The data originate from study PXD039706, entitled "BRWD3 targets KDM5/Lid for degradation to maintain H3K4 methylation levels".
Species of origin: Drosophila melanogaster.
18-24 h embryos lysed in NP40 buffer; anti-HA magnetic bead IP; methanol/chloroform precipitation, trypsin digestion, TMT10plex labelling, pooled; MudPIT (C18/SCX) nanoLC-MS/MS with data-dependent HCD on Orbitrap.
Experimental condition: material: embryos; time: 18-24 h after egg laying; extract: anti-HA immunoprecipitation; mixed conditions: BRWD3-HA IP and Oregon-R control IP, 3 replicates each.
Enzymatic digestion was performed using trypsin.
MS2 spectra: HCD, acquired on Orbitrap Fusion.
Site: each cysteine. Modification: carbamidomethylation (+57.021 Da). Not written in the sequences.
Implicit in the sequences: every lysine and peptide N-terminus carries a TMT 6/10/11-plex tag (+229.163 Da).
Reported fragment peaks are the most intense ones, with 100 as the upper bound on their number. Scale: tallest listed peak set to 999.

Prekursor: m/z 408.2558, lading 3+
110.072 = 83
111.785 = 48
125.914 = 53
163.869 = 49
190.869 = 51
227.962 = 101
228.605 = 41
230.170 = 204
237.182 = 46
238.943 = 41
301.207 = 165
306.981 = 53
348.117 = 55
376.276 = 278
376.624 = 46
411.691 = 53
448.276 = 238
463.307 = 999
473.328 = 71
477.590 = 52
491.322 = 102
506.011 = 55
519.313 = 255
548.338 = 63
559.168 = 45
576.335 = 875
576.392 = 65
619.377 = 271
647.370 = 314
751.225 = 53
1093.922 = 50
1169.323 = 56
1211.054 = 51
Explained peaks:
376.276 → y1 +K
463.307 → y2 +S
576.392 → y3 +I
301.207 → b1 +A
448.276 → b2 +F
519.313 → b3 +A
576.335 → b4 +G
647.370 → b5 +A
491.322 → a3
548.338 → a4
619.377 → a5
230.170 → tag ion
Putative peptide: AFAGAISK
Chance of being right: 0.99
Modified residues: only the fixed ones
Elemental formula: C51[13C]8H97N11[15N]2O14
Matched intensity: 77%
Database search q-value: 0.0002
Protein match: Cytochrome b-c1 complex subunit 8 (UQCR-Q, Q9VVH5)
Position in protein: 33-40
Organism: Drosophila melanogaster
Measured neutral mass: 1221.746 Da
Order taken from the database: none